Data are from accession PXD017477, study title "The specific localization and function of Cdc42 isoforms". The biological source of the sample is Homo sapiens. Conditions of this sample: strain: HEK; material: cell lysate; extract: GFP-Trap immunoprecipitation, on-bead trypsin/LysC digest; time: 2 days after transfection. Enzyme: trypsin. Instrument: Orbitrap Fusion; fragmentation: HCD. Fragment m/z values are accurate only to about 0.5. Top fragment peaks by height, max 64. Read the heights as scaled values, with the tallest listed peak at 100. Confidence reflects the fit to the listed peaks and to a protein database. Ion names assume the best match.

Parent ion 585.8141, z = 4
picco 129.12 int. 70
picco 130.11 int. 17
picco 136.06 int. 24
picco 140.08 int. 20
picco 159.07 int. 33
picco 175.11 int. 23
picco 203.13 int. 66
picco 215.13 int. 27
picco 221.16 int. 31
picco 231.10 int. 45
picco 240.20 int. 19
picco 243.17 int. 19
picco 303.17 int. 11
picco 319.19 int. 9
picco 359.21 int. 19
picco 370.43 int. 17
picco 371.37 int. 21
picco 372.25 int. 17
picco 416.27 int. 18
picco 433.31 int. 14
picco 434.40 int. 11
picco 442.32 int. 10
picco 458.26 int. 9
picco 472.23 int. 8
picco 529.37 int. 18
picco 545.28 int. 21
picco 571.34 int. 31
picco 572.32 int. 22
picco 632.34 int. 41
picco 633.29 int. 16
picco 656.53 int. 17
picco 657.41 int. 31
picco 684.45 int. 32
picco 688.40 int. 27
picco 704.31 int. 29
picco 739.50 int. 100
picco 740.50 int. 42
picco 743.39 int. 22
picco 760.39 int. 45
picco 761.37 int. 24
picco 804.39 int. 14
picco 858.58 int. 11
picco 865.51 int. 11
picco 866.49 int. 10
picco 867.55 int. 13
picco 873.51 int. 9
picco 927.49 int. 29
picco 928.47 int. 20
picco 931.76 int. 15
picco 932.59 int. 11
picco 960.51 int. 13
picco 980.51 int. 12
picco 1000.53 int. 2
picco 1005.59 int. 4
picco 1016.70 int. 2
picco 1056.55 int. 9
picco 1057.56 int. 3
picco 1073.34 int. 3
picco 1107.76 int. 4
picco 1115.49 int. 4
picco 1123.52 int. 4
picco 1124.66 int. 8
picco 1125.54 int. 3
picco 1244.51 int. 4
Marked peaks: 175.11 is y1 +R, 303.17 is y2 +Q, 416.27 is y3 +I, 529.37 is y4 +L, 739.50 is y6 +PL, 370.43 is y6^2+, 867.55 is y7 +K, 1124.66 is y9 +EQ, 931.76 is y14^2+, 704.31 is y16^3+ +TF, 231.10 is b2 +TE, 442.32 is b7^2+, 1107.76 is y9-17, 865.51 is b7-18, 203.13 is a2, 159.07 is Imm-W, 740.50 is y6 isotope, 1125.54 is y9 isotope
Proposed sequence: TETFFKEFWEQKPLLIQR
Confidence: 0.99
Competing matches: -
PTMs: none | Molecular formula: C112H166N26O29 | Error: -1.8 ppm | Intensity explained: 36% | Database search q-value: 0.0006 | Organism: Homo sapiens | Neutral mass: 2339.227 Da